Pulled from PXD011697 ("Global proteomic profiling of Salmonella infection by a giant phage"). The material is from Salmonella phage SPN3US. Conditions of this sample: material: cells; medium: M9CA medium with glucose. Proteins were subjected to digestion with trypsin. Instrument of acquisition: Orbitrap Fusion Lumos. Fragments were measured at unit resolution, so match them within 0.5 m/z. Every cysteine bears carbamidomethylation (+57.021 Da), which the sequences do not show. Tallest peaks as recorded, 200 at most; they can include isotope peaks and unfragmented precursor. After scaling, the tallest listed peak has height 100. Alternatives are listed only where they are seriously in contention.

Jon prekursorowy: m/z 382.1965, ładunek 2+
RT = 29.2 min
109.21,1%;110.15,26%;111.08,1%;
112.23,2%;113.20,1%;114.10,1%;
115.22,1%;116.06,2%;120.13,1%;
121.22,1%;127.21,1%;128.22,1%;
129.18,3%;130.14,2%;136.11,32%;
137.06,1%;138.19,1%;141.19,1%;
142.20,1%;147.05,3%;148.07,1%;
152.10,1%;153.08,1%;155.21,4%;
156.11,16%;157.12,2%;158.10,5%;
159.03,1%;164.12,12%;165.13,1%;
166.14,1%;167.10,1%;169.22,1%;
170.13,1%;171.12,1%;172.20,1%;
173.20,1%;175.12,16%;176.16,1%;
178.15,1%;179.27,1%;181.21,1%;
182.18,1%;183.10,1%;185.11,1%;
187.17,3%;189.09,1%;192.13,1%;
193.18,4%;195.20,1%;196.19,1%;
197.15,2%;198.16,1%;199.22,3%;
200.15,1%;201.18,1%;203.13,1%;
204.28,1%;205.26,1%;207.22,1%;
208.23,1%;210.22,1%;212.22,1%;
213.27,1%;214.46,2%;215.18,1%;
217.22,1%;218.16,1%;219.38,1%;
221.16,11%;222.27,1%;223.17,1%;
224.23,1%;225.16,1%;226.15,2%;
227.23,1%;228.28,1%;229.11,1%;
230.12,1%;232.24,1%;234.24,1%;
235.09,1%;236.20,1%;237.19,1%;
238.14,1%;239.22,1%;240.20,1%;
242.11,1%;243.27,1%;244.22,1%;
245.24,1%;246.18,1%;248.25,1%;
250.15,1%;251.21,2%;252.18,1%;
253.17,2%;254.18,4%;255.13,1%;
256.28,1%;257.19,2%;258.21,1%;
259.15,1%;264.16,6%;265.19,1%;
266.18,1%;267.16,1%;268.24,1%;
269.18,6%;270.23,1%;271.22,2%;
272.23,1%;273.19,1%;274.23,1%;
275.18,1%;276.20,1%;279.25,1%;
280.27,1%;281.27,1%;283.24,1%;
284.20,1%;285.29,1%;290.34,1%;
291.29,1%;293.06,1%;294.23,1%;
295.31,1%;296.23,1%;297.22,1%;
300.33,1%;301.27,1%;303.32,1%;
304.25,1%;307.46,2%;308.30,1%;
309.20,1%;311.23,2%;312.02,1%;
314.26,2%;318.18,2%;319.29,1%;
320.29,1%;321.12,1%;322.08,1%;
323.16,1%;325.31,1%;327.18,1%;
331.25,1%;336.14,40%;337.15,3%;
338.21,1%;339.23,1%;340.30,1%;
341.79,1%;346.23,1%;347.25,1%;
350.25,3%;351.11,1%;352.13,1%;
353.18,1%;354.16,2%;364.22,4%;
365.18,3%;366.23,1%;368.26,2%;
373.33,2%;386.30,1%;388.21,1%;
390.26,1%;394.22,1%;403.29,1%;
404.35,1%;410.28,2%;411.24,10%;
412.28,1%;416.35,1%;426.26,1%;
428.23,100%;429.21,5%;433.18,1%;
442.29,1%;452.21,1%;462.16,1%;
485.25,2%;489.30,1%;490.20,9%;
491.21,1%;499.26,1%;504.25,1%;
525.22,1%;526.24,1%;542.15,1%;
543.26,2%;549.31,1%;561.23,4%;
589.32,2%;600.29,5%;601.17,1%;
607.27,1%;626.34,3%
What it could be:
#1 (+26)-HGDPGVR, good, 90%
Calculated mass: 762.3773 Da | Precursor mass error: +1.5 ppm | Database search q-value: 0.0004 | Observed mass: 762.378 Da
Fragment annotation:
ion	m/z
imm H	110.15
a1	136.11
y1-NH3	158.10
b1	164.12
y1	175.12
a2	193.18
b2	221.16
b3	336.14
precursor-H2O++	373.33
y4-H2O	410.28
y4-NH3	411.24
y4-NH3 isotope	412.28
y4	428.23
y4 isotope	429.21
b5	490.20
b5 isotope	491.21
a6	561.23
y6	600.29
y6 isotope	601.17